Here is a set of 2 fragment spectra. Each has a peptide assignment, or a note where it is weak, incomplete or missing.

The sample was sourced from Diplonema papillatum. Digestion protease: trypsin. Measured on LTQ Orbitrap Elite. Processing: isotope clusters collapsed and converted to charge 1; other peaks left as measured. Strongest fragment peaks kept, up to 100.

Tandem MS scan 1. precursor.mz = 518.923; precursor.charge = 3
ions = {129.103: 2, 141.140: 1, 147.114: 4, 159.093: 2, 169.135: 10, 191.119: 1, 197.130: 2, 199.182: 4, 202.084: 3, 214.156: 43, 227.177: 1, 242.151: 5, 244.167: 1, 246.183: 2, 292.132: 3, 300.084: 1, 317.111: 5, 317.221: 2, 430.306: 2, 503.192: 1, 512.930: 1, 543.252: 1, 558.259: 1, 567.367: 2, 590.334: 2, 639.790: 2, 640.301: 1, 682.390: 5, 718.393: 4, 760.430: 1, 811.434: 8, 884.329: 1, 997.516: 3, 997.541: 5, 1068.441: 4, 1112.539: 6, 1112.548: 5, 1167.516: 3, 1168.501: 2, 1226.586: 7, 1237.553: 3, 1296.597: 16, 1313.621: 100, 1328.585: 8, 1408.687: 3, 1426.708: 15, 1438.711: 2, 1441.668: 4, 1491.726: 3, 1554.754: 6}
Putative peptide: (+57.02)-AISNDWEDHLAVK (prob. 70%)
Peaks accounted for: 129.103 [y1-H2O], 147.114 [y1], 159.093 [immonium W], 202.084 [int(SN)], 214.156 [a2], 242.151 [b2], 246.183 [y2], 317.111 [int(SND)], 317.221 [y3], 430.306 [y4], 503.192 [int(SNDW)], 558.259 [b5], 567.367 [y5], 682.390 [y6], 811.434 [y7], 997.516 [y8], 1112.539 [y9], 1226.586 [y10], 1296.597 [y11-NH3], 1313.621 [y11], 1408.687 [y12-H2O], 1426.708 [y12]

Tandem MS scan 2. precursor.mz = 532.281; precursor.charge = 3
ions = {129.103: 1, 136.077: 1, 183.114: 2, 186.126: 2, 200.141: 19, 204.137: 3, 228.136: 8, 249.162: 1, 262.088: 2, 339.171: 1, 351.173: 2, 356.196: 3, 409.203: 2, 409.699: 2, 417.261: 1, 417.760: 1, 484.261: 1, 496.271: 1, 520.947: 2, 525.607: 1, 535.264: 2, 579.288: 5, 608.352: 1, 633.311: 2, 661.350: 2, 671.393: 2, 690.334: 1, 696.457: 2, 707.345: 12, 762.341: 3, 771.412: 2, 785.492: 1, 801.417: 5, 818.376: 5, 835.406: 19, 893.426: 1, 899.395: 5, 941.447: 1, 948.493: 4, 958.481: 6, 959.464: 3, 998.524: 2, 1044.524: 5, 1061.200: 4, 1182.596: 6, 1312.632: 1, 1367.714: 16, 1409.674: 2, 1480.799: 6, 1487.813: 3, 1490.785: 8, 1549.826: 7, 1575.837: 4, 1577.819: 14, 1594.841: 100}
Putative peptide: NLK(+57.02)LGIHEDTQNR (prob. 90%)
Peaks accounted for: 200.141 [a2], 228.136 [b2], 417.261 [b7++], 417.760 [b7++ isotope], 535.264 [y9++], 633.311 [y5], 696.457 [b6], 762.341 [y6], 899.395 [y7], 1182.596 [y10], 1367.714 [y11], 1480.799 [y12], 1594.841 [parent]